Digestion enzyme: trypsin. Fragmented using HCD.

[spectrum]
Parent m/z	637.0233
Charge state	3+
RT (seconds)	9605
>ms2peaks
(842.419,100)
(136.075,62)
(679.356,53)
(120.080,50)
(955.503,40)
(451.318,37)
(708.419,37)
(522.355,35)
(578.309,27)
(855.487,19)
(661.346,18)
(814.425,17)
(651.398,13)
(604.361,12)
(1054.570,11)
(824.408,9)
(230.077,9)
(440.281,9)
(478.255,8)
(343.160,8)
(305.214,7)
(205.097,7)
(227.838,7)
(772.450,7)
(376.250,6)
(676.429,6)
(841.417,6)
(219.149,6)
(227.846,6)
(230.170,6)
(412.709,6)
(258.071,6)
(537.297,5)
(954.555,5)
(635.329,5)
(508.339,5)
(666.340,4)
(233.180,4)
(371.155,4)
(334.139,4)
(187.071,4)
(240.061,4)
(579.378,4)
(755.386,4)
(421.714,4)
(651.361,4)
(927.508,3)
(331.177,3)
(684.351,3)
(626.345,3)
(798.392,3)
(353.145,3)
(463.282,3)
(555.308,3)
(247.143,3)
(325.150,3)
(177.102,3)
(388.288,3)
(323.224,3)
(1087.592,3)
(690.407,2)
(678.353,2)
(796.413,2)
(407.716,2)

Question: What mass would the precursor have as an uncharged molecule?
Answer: Evaluating 3 × (m/z − 1.00728) gives 1908.048 Da.

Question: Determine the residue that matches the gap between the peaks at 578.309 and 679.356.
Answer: The residue mass of threonine (T) is 101.048, which matches the gap of 101.047.

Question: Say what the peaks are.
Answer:
y1 451.318
y2 522.355
y3 651.398
y4 708.419
y5 855.487
y6 954.555
b1 376.250
b2 463.282
b3 578.309
b4 679.356
b5 842.419
b6 955.503
b7 1054.570
y4-18 690.407
b4-18 661.346
b5-18 824.408
a4 651.361
a5 814.425
a6 927.508
internal-FG-28 177.102
internal-GE 187.071
internal-FG 205.097
internal-VF-28 219.149
internal-VF 247.143
internal-FGE 334.139
imm F 120.080
imm Y 136.075
intact tag 305.214

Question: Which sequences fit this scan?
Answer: (+304.21)-ASDTYIVFGEAK(+304.21) (confidence 99%)

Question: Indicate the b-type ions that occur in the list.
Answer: b1, b2, b3, b4, b5, b6 and b7.

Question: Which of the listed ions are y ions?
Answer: y1, y2, y3, y4, y5 and y6.

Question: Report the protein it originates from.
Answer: Nascent polypeptide-associated complex subunit alpha (NACA, Q13765), residues 116 to 127.